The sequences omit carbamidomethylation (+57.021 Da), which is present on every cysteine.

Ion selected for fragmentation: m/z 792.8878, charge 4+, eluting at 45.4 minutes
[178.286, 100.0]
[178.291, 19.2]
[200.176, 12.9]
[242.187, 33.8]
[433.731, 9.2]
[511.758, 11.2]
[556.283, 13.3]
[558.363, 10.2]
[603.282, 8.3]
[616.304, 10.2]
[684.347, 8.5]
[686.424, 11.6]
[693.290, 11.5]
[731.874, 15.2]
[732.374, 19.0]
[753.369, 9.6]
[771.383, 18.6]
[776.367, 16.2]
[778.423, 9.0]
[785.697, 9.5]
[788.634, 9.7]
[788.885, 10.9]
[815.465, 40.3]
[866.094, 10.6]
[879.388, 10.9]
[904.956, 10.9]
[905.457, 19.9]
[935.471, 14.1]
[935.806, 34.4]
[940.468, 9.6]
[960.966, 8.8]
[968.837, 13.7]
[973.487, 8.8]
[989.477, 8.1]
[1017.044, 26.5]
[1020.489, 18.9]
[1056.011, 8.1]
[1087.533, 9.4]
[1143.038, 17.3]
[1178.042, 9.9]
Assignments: 558.363 is y5; 686.424 is y6; 815.465 is y7; 904.956 is y17(2+); 940.468 is y18(2+); 1020.489 is y19(2+); 1056.011 is y20(2+); 1143.038 is y22(2+); 684.347 is b6; 771.383 is b7; 753.369 is b7-H2O; 433.731 is b8-H2O(2+); 556.283 is b11-H2O(2+); 788.634 is prec-NH3(4+); 788.885 is prec-NH3(4+) isotope; 905.457 is y17(2+) isotope
Peptide matches:
  IHGVNYSISSACATSAHCIGN(-nh3)AVEQIQLGK (0.35)
  something else (0.65)
Measured neutral mass: 3167.522 Da

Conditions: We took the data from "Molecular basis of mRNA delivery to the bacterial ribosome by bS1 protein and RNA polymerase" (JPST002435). Taxon: Escherichia coli. Sample conditions: fraction: peptide SEC fraction 7. Digestion of the proteins employed trypsin. Acquisition: HCD on Orbitrap Fusion Lumos.